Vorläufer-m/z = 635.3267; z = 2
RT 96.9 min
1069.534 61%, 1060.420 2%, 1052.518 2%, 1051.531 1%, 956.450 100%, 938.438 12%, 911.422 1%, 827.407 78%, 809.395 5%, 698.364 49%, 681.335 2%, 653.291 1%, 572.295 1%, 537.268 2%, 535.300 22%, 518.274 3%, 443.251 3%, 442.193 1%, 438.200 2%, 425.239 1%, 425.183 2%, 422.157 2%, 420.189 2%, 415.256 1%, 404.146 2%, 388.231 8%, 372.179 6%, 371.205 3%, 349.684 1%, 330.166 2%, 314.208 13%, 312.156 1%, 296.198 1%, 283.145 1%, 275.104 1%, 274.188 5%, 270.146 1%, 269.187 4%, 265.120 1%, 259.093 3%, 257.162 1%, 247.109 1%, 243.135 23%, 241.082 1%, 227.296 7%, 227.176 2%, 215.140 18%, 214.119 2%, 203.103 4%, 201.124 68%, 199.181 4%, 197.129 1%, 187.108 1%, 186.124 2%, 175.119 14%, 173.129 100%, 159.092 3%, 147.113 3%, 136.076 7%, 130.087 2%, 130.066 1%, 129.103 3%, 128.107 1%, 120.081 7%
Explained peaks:
175.119  y1
274.188  y2
388.231  y3
535.300  y4
698.364  y5
349.684  y5^2
827.407  y6
956.450  y7
1069.534  y8
201.124  b2
314.208  b3
443.251  b4
572.295  b5
257.162  y2-NH3
371.205  y3-NH3
518.274  y4-NH3
681.335  y5-NH3
809.395  y6-H2O
938.438  y7-H2O
1051.531  y8-H2O
296.198  b3-H2O
425.239  b4-H2O
173.129  a2
415.256  a4
186.124  int. NV-CO
199.181  int. LL-CO
214.119  int. NV
215.140  int. LE-CO
227.176  int. LL
241.082  int. EE-H2O
243.135  int. LE
259.093  int. EE
372.179  int. LEE
404.146  int. EEY-H2O
422.157  int. EEY
425.183  int. YFN
120.081  imm. F
136.076  imm. Y
Proposed sequence: SLLEEYFNVR (99%)
Molecular formula: C58H88N14O18; Precursor mass error: -1.0 ppm; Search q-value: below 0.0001; Observed mass: 1268.639 Da; Order not shown by the fragments: S1-L2

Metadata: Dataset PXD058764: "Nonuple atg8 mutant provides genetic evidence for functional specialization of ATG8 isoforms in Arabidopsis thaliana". Sample origin: Arabidopsis thaliana. Seedlings in ½ MS or nitrogen-free ½ MS overnight, 50 µM biotin 1 h; streptavidin pull-down, on-bead trypsin digestion; nanoLC C18 120 min gradient, Orbitrap Exploris 480 DDA with FAIMS (CV −45/−60/−75 V). Sample conditions: strain: Col-0; material: seedlings, 7-day-old; extract: streptavidin pull-down of biotinylated proteins, on-bead trypsin digest. Peptides were generated by digestion with trypsin. The measurements used Orbitrap Exploris 480 as the mass spectrometer and HCD for fragmentation.